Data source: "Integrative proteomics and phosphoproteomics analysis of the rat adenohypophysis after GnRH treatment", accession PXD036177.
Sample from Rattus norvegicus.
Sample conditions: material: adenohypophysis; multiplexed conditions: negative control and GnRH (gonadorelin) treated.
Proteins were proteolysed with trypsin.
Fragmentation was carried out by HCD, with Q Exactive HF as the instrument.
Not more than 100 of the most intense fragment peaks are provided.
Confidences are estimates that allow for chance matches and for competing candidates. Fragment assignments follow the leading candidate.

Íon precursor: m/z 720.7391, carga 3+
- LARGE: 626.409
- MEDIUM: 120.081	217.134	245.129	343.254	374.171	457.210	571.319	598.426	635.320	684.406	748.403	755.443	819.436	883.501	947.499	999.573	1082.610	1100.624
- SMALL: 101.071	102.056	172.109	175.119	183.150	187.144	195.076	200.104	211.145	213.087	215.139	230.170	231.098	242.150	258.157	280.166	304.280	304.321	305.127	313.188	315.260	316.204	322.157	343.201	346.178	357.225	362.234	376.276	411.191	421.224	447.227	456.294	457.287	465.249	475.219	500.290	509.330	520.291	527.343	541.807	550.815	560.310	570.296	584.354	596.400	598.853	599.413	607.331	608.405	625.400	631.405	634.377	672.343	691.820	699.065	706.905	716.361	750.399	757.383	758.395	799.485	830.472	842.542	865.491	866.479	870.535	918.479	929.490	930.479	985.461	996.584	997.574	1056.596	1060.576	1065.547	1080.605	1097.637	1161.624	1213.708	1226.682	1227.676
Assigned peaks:
y(1) +R 175.119
y(2) +M[+15.9949] 322.157
y(3) +V 421.224
y(4) +V 520.291
y(5) +D 635.320
y(6) +L 748.403
y(7) +A 819.436
y(8) +Q 947.499
y(9) +I 1060.576
y(10) +T 1161.624
b(1) +[+229.1629]-L 343.254
b(3) +PS 527.343
b(4) +V 626.409
b(6) +PF 870.535
b(7) +E 999.573
b(8) +T 1100.624
b(9) +I 1213.708
y(2)-CH4SO 258.157
y(2)-NH3 305.127
y(3)-CH4SO 357.225
y(4)-CH4SO 456.294
y(5)-CH4SO 571.319
y(6)-CH4SO 684.406
y(7)-CH4SO 755.443
y(8)-CH4SO 883.501
y(8)-H2O 929.490
y(8)-NH3 930.479
y(8)-H2O(2+) 465.249
y(9)-CH4SO 996.584
y(10)-CH4SO 1097.637
y(11)-CH4SO 1226.682
b(3)-H2O 509.330
b(4)-H2O 608.405
b(8)-H2O 1082.610
a(1) 315.260
p(2+) 1080.605
internal-QA-CO 172.109
internal-TI-CO 187.144
internal-QA 200.104
internal-ET-H2O 213.087
internal-TI 215.139
internal-PF-CO 217.134
internal-ET 231.098
internal-IQ 242.150
internal-PF 245.129
internal-IQA 313.188
internal-TIQ 343.201
internal-VVM[+15.9949] 346.178
internal-PFE 374.171
internal-PFET 475.219
internal-PFETIQ 716.361
immonium Q 101.071
immonium E 102.056
immonium F 120.081
tag ion 230.170
y(11)-CH4SO M+1 1227.676
Proposed sequence: [+229.1629]-LPSVPFETIQALDVVM[+15.9949]R
Estimated confidence: secure, 99%
Elemental formula: C95[13C]4H163N22[15N]O28S; Theoretical neutral mass: 2159.1863 Da; Precursor error: +4.2 ppm; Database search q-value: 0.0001; Stretches of unproven order: P2-S3, P5-F6